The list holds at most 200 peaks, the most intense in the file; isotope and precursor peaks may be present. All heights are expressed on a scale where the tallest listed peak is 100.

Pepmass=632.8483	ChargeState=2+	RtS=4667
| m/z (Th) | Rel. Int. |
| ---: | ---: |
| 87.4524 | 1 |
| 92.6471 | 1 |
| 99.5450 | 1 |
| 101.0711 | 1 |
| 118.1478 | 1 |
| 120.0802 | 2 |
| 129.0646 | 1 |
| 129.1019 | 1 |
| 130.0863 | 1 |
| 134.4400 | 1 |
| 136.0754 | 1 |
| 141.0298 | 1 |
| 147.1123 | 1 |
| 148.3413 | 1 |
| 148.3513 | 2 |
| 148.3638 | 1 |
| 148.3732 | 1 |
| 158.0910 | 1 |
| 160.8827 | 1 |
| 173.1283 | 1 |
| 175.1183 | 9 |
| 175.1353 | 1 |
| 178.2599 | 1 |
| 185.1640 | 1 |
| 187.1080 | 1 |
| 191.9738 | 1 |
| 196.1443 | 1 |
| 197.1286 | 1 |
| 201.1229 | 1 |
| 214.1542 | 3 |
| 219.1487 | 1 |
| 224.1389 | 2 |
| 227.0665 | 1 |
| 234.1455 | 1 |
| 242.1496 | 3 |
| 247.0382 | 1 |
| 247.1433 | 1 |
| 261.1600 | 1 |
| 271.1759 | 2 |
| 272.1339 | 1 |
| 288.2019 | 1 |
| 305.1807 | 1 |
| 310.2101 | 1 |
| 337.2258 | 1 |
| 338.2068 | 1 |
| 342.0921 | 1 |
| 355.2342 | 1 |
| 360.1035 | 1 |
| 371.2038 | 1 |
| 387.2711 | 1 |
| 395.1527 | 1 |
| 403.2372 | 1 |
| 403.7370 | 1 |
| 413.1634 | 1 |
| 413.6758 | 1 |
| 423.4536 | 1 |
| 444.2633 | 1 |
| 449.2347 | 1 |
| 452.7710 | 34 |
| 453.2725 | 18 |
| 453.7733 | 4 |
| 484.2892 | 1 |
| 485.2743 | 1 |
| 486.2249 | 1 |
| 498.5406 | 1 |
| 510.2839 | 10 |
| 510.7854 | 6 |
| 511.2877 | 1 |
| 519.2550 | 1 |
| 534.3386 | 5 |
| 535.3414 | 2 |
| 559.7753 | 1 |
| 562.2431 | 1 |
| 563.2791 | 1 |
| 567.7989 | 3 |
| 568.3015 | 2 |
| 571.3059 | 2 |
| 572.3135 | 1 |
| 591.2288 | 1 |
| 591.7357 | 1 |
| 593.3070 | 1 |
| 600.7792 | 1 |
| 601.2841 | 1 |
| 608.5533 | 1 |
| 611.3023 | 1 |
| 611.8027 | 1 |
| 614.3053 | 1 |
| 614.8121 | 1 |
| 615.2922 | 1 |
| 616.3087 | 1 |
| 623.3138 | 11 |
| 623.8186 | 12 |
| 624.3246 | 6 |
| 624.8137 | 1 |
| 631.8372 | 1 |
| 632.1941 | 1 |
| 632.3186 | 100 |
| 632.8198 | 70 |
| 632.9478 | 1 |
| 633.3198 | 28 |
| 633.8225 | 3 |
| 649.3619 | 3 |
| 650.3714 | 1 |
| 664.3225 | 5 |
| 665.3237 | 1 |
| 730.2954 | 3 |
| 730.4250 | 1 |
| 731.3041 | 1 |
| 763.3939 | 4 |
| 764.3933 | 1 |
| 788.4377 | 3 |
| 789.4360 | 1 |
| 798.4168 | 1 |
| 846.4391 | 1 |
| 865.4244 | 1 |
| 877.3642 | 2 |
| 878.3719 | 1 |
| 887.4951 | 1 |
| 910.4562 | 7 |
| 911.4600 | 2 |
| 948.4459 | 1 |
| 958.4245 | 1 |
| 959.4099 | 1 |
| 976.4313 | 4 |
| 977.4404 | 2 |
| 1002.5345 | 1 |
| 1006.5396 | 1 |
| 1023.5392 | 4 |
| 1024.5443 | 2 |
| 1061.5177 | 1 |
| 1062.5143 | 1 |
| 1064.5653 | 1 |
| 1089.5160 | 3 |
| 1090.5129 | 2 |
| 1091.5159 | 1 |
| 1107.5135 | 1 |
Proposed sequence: QLIFVTNNSTK
Confidence: 99%
Modifications: none; Molecular formula: C56H93N15O18; Theoretical neutral mass: 1263.6823 Da; Precursor error: -0.2 ppm; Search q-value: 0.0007; Neutral mass: 1263.682 Da
Ions assigned:
ion	m/z
a(1)+	101.0711
F immonium	120.0802
y(1)-H2O+	129.1019
y(1)-NH3+	130.0863
y(1)+	147.1123
a(2)+	214.1542
b(2)-H2O+	224.1389
b(2)+	242.1496
b(3)-H2O+	337.2258
b(3)-NH3+	338.2068
b(3)+	355.2342
y(4)+	449.2347
b(4)-H2O+	484.2892
b(4)-NH3+	485.2743
y(5)+	563.2791
y(6)+	664.3225
y(6)+ isotope	665.3237
y(7)+	763.3939
y(7)+ isotope	764.3933
y(8)+	910.4562
y(8)+ isotope	911.4600
y(9)+	1023.5392
y(9)+ isotope	1024.5443

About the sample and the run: Experimental condition: organism: Saccharomyces cerevisiae. The digesting enzyme was trypsin. Fragmentation type: HCD.